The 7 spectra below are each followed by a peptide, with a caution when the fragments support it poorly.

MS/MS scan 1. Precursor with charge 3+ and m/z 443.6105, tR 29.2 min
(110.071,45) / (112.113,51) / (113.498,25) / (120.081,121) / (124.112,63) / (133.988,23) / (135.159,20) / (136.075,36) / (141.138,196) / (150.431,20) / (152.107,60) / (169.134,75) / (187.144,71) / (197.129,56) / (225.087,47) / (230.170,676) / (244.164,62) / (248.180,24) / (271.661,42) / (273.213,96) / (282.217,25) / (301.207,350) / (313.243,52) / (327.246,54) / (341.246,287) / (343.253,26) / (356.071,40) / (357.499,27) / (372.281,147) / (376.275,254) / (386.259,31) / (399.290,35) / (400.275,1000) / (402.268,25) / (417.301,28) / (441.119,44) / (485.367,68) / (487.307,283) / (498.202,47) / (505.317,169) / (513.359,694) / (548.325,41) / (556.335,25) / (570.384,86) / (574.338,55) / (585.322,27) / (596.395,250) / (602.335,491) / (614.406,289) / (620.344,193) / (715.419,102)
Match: unknown
Measured neutral mass: 1327.810 Da

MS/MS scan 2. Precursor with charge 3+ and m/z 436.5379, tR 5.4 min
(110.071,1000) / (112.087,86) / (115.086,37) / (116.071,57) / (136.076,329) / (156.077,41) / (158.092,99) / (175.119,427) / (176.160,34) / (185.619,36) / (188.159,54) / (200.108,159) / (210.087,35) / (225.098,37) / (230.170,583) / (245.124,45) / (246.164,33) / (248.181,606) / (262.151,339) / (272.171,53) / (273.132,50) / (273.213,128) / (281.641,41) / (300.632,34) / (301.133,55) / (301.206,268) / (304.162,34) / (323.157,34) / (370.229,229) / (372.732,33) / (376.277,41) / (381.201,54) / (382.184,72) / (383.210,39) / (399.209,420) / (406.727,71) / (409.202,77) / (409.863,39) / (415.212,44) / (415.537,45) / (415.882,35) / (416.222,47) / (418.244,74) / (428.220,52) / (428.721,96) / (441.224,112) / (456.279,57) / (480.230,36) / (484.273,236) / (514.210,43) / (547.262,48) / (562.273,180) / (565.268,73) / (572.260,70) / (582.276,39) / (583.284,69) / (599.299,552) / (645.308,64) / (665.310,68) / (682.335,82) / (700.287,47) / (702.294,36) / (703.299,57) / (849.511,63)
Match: [TMT6plex]-AS[Dehydrated]NDM[Oxidation]YHSR, 85%
Taxon: Homo sapiens | Measured neutral mass: 1306.592 Da
Annotation:
(110.071,1000) <imm(H)> / (112.087,86) <imm(R-NH3)> / (115.086,37) <?> / (116.071,57) <?> / (136.076,329) <imm(Y)> / (156.077,41) <?> / (158.092,99) <y(1)-NH3> / (175.119,427) <y(1)> / (176.160,34) <?> / (185.619,36) <?> / (188.159,54) <?> / (200.108,159) <y(3)++> / (210.087,35) <?> / (225.098,37) <int(HS)> / (230.170,583) <cleaved tag> / (245.124,45) <y(2)-NH3> / (246.164,33) <?> / (248.181,606) <?> / (262.151,339) <y(2)> / (272.171,53) <?> / (273.132,50) <?> / (273.213,128) <a(1)> / (281.641,41) <y(4)++> / (300.632,34) <?> / (301.133,55) <?> / (301.206,268) <b(1)> / (304.162,34) <?> / (323.157,34) <?> / (370.229,229) <b(2)> / (372.732,33) <?> / (376.277,41) <?> / (381.201,54) <y(3)-H2O> / (382.184,72) <y(3)-NH3> / (383.210,39) <?> / (399.209,420) <y(3)> / (406.727,71) <?> / (409.202,77) <?> / (409.863,39) <?> / (415.212,44) <?> / (415.537,45) <?> / (415.882,35) <?> / (416.222,47) <?> / (418.244,74) <?> / (428.220,52) <?> / (428.721,96) <?> / (441.224,112) <?> / (456.279,57) <a(3)> / (480.230,36) <?> / (484.273,236) <b(3)> / (514.210,43) <?> / (547.262,48) <?> / (562.273,180) <y(4)> / (565.268,73) <?> / (572.260,70) <?> / (582.276,39) <b(4)-NH3> / (583.284,69) <?> / (599.299,552) <b(4)> / (645.308,64) <y(5)-CH4SO> / (665.310,68) <?> / (682.335,82) <b(5)-CH4SO> / (700.287,47) <?> / (702.294,36) <?> / (703.299,57) <?> / (849.511,63) <?>

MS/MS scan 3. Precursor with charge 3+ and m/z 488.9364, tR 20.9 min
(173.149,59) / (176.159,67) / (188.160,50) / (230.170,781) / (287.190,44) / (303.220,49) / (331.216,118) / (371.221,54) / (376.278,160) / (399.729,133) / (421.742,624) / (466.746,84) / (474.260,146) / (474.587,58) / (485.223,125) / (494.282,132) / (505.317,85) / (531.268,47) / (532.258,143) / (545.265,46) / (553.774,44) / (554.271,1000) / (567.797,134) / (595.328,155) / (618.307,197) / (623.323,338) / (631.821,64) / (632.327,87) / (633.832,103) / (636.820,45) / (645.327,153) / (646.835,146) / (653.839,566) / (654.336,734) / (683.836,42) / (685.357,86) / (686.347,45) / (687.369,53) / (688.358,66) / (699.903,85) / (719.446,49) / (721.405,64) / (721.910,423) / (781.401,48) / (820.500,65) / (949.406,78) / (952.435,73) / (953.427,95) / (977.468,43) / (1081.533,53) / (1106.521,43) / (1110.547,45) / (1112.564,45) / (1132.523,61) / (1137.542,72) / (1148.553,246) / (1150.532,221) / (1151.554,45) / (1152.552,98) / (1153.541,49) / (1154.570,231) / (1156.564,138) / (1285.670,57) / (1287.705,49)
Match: [TMT6plex]-TYETTLEK[TMT6plex] and a sodium ion in place of a proton (+21.982 Da), position not fixed by the fragments, 90%
Taxon: Homo sapiens | Measured neutral mass: 1463.787 Da
Annotation:
(173.149,59) <?> / (176.159,67) <?> / (188.160,50) <?> / (230.170,781) <cleaved tag> / (287.190,44) <?> / (303.220,49) <a(1)> / (331.216,118) <b(1)> / (371.221,54) <y(4)++> / (376.278,160) <y(1)> / (399.729,133) <?> / (421.742,624) <y(5)++> / (466.746,84) <?> / (474.260,146) <?> / (474.587,58) <?> / (485.223,125) <?> / (494.282,132) <b(2)> / (505.317,85) <?> / (531.268,47) <?> / (532.258,143) <?> / (545.265,46) <?> / (553.774,44) <?> / (554.271,1000) <?> / (567.797,134) <y(7)++> / (595.328,155) <a(3)> / (618.307,197) <?> / (623.323,338) <b(3)> / (631.821,64) <?> / (632.327,87) <?> / (633.832,103) <?> / (636.820,45) <?> / (645.327,153) <?> / (646.835,146) <?> / (653.839,566) <?> / (654.336,734) <?> / (683.836,42) <?> / (685.357,86) <?> / (686.347,45) <?> / (687.369,53) <?> / (688.358,66) <?> / (699.903,85) <?> / (719.446,49) <?> / (721.405,64) <?> / (721.910,423) <?> / (781.401,48) <?> / (820.500,65) <?> / (949.406,78) <?> / (952.435,73) <?> / (953.427,95) <?> / (977.468,43) <?> / (1081.533,53) <?> / (1106.521,43) <?> / (1110.547,45) <?> / (1112.564,45) <?> / (1132.523,61) <?> / (1137.542,72) <?> / (1148.553,246) <?> / (1150.532,221) <?> / (1151.554,45) <?> / (1152.552,98) <?> / (1153.541,49) <?> / (1154.570,231) <?> / (1156.564,138) <?> / (1285.670,57) <?> / (1287.705,49) <?>

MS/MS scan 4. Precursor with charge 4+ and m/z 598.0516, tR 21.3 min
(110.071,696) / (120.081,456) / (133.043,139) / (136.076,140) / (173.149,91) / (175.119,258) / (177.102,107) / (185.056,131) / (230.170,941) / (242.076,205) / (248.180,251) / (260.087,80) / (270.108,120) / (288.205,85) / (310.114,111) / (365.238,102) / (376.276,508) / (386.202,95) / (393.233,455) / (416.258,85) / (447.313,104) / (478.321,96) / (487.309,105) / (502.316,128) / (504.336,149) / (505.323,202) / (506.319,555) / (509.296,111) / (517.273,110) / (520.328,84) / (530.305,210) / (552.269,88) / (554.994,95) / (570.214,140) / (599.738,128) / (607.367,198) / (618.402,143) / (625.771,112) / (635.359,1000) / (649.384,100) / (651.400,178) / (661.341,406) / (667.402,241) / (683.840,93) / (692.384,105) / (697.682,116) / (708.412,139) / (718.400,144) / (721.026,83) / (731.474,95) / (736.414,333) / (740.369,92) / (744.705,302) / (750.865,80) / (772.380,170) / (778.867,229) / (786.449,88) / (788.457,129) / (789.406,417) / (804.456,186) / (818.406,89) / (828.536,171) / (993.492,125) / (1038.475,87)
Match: [TMT6plex]-YLETP[Oxidation]GDENEHAHFQK[TMT6plex], 40% or [TMT6plex]-YLETPGDENEHAH[Oxidation]FQK[TMT6plex], 30% or [TMT6plex]-YLETPGDENEH[Oxidation]AHFQK[TMT6plex], 5%
The peaks do not settle the modification site.
Measured neutral mass: 2388.177 Da
Annotation (first sequence):
(110.071,696) <imm(H)> / (120.081,456) <imm(F)> / (133.043,139) <?> / (136.076,140) <imm(Y)> / (173.149,91) <?> / (175.119,258) <?> / (177.102,107) <?> / (185.056,131) <?> / (230.170,941) <cleaved tag> / (242.076,205) <?> / (248.180,251) <?> / (260.087,80) <?> / (270.108,120) <?> / (288.205,85) <?> / (310.114,111) <?> / (365.238,102) <a(1)> / (376.276,508) <y(1)> / (386.202,95) <?> / (393.233,455) <b(1)> / (416.258,85) <?> / (447.313,104) <?> / (478.321,96) <a(2)> / (487.309,105) <y(2)-NH3> / (502.316,128) <?> / (504.336,149) <y(2)> / (505.323,202) <?> / (506.319,555) <b(2)> / (509.296,111) <?> / (517.273,110) <?> / (520.328,84) <?> / (530.305,210) <?> / (552.269,88) <?> / (554.994,95) <?> / (570.214,140) <?> / (599.738,128) <?> / (607.367,198) <a(3)> / (618.402,143) <?> / (625.771,112) <?> / (635.359,1000) <b(3)> / (649.384,100) <?> / (651.400,178) <y(3)> / (661.341,406) <?> / (667.402,241) <?> / (683.840,93) <?> / (692.384,105) <?> / (697.682,116) <?> / (708.412,139) <a(4)> / (718.400,144) <b(4)-H2O> / (721.026,83) <?> / (731.474,95) <?> / (736.414,333) <b(4)> / (740.369,92) <?> / (744.705,302) <?> / (750.865,80) <?> / (772.380,170) <?> / (778.867,229) <?> / (786.449,88) <?> / (788.457,129) <y(4)> / (789.406,417) <?> / (804.456,186) <?> / (818.406,89) <?> / (828.536,171) <?> / (993.492,125) <?> / (1038.475,87) <?>

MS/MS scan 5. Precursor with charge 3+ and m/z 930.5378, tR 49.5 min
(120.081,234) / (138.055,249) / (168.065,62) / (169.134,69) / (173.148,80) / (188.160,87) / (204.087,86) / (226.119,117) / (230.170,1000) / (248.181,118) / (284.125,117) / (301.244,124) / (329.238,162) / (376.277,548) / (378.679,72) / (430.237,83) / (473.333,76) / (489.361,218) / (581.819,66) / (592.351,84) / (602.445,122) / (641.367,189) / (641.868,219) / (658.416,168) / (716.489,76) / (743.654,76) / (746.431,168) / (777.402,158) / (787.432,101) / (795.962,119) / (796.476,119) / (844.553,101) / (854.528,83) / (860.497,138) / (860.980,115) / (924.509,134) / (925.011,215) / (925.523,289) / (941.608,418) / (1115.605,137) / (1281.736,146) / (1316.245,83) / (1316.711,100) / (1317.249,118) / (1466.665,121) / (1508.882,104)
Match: [TMT6plex]-VFDE[Carbamidomethyl]FK[TMT6plex]PLVEEPQNLIK[TMT6plex], 45% or [TMT6plex]-VFD[Carbamidomethyl]EFK[TMT6plex]PLVEEPQNLIK[TMT6plex], 25%
The peaks do not settle the modification site.
Measured neutral mass: 2788.592 Da
Annotation (first sequence):
(120.081,234) <imm(F)> / (138.055,249) <?> / (168.065,62) <?> / (169.134,69) <?> / (173.148,80) <?> / (188.160,87) <?> / (204.087,86) <?> / (226.119,117) <int(PQ)> / (230.170,1000) <cleaved tag> / (248.181,118) <?> / (284.125,117) <?> / (301.244,124) <a(1)> / (329.238,162) <b(1)> / (376.277,548) <y(1)> / (378.679,72) <?> / (430.237,83) <?> / (473.333,76) <?> / (489.361,218) <y(2)> / (581.819,66) <?> / (592.351,84) <?> / (602.445,122) <y(3)> / (641.367,189) <b(6)++> / (641.868,219) <b(6)++ isotope> / (658.416,168) <?> / (716.489,76) <y(4)> / (743.654,76) <?> / (746.431,168) <b(8)++> / (777.402,158) <b(4)> / (787.432,101) <?> / (795.962,119) <b(9)++> / (796.476,119) <?> / (844.553,101) <y(5)> / (854.528,83) <?> / (860.497,138) <b(10)++> / (860.980,115) <?> / (924.509,134) <?> / (925.011,215) <b(11)++> / (925.523,289) <?> / (941.608,418) <y(6)> / (1115.605,137) <?> / (1281.736,146) <b(6)> / (1316.245,83) <?> / (1316.711,100) <?> / (1317.249,118) <?> / (1466.665,121) <?> / (1508.882,104) <y(11)>

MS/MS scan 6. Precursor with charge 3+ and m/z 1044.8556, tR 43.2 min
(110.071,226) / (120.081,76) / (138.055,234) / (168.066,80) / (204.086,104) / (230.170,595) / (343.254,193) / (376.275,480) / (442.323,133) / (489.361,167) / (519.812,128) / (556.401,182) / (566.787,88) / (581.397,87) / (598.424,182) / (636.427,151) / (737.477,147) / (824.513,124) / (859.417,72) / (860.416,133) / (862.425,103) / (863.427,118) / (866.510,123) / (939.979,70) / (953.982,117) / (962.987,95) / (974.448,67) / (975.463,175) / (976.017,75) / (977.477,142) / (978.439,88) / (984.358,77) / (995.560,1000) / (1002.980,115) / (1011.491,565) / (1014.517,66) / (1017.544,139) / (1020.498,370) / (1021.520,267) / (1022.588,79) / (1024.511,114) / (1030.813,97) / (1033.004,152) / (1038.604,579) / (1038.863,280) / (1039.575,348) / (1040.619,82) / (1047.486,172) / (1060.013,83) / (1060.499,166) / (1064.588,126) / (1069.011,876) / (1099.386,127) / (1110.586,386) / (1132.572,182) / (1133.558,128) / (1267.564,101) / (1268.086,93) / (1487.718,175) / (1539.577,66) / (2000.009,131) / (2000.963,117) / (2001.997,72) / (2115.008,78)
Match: [TMT6plex]-LVRPEVDVMC[Carbamidomethyl]TAFHDNEETFLK[TMT6plex] + an aluminium ion in place of three protons (+23.958 Da) (site open), 90%
Taxon: Homo sapiens | Measured neutral mass: 3131.545 Da
Annotation:
(110.071,226) <imm(H)> / (120.081,76) <imm(F)> / (138.055,234) <?> / (168.066,80) <?> / (204.086,104) <?> / (230.170,595) <cleaved tag> / (343.254,193) <b(1)> / (376.275,480) <y(1)> / (442.323,133) <b(2)> / (489.361,167) <y(2)> / (519.812,128) <b(7)++> / (556.401,182) <?> / (566.787,88) <?> / (581.397,87) <b(3)-NH3> / (598.424,182) <b(3)> / (636.427,151) <y(3)> / (737.477,147) <y(4)> / (824.513,124) <b(5)> / (859.417,72) <?> / (860.416,133) <?> / (862.425,103) <?> / (863.427,118) <?> / (866.510,123) <y(5)> / (939.979,70) <?> / (953.982,117) <?> / (962.987,95) <?> / (974.448,67) <?> / (975.463,175) <?> / (976.017,75) <?> / (977.477,142) <?> / (978.439,88) <?> / (984.358,77) <?> / (995.560,1000) <?> / (1002.980,115) <?> / (1011.491,565) <?> / (1014.517,66) <?> / (1017.544,139) <?> / (1020.498,370) <?> / (1021.520,267) <?> / (1022.588,79) <?> / (1024.511,114) <?> / (1030.813,97) <?> / (1033.004,152) <?> / (1038.604,579) <b(7)> / (1038.863,280) <parent-H2O+++> / (1039.575,348) <?> / (1040.619,82) <?> / (1047.486,172) <?> / (1060.013,83) <?> / (1060.499,166) <?> / (1064.588,126) <?> / (1069.011,876) <?> / (1099.386,127) <?> / (1110.586,386) <?> / (1132.572,182) <?> / (1133.558,128) <y(7)> / (1267.564,101) <?> / (1268.086,93) <?> / (1487.718,175) <?> / (1539.577,66) <?> / (2000.009,131) <b(15)> / (2000.963,117) <?> / (2001.997,72) <?> / (2115.008,78) <?>

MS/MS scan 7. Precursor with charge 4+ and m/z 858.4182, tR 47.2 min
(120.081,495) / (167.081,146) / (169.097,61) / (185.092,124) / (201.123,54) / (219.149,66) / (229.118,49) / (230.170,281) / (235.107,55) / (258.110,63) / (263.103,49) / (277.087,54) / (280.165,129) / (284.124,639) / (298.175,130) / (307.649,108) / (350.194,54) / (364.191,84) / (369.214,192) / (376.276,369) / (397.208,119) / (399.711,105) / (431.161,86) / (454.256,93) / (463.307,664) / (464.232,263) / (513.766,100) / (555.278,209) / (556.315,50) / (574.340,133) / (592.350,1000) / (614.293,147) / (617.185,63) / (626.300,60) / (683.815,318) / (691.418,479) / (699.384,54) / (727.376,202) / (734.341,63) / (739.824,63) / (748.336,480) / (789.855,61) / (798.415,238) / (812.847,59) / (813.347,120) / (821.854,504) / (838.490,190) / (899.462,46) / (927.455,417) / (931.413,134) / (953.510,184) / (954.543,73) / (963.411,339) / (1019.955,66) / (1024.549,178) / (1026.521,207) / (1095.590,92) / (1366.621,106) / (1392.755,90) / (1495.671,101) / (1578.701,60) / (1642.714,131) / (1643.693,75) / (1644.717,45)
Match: [TMT6plex]-SHC[Carbamidomethyl]IAEVE[Dehydrated]NDEM[Oxidation]PADLPSLAADFVESK[TMT6plex], 75% or [TMT6plex]-SHC[Carbamidomethyl]IAEVEND[Dehydrated]EM[Oxidation]PADLPSLAADFVESK[TMT6plex], 10%
The peaks do not settle the modification site.
Taxon: Homo sapiens | Measured neutral mass: 3429.644 Da
Annotation (first sequence):
(120.081,495) <imm(F)> / (167.081,146) <int(PS-H2O)> / (169.097,61) <int(PA)> / (185.092,124) <int(PS)> / (201.123,54) <int(SL)> / (219.149,66) <?> / (229.118,49) <int(EV)> / (230.170,281) <cleaved tag> / (235.107,55) <int(DF-CO)> / (258.110,63) <int(AAD)> / (263.103,49) <int(DF)> / (277.087,54) <int(EM[Oxidation])> / (280.165,129) <int(LPS-H2O)> / (284.124,639) <int(PAD)> / (298.175,130) <int(LPS)> / (307.649,108) <b(3)++> / (350.194,54) <?> / (364.191,84) <b(4)++> / (369.214,192) <int(PSLA)> / (376.276,369) <y(1)> / (397.208,119) <int(PADL)> / (399.711,105) <b(5)++> / (431.161,86) <int(M[Oxidation]PAD)> / (454.256,93) <b(2)> / (463.307,664) <y(2)> / (464.232,263) <b(6)++> / (513.766,100) <b(7)++> / (555.278,209) <int(PSLAAD)> / (556.315,50) <?> / (574.340,133) <y(3)-H2O> / (592.350,1000) <y(3)> / (614.293,147) <b(3)> / (617.185,63) <?> / (626.300,60) <b(9)++> / (683.815,318) <b(10)++> / (691.418,479) <y(4)> / (699.384,54) <a(4)> / (727.376,202) <b(4)> / (734.341,63) <?> / (739.824,63) <b(11)-NH3++> / (748.336,480) <b(11)++> / (789.855,61) <?> / (798.415,238) <b(5)> / (812.847,59) <b(12)-H2O++> / (813.347,120) <b(12)-NH3++> / (821.854,504) <b(12)++> / (838.490,190) <y(5)> / (899.462,46) <a(6)> / (927.455,417) <b(6)> / (931.413,134) <?> / (953.510,184) <y(6)> / (954.543,73) <?> / (963.411,339) <b(15)++> / (1019.955,66) <b(16)++> / (1024.549,178) <y(7)> / (1026.521,207) <b(7)> / (1095.590,92) <y(8)> / (1366.621,106) <b(10)> / (1392.755,90) <y(11)> / (1495.671,101) <b(11)> / (1578.701,60) <b(12)-CH4SO> / (1642.714,131) <b(12)> / (1643.693,75) <?> / (1644.717,45) <?>

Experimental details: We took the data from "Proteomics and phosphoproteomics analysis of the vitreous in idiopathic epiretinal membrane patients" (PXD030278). This sample is of Homo sapiens origin. Experimental condition: material: vitreous humor. Protein digestion was performed with trypsin. Peptides were fragmented with HCD and the spectra were recorded on Orbitrap Exploris 480.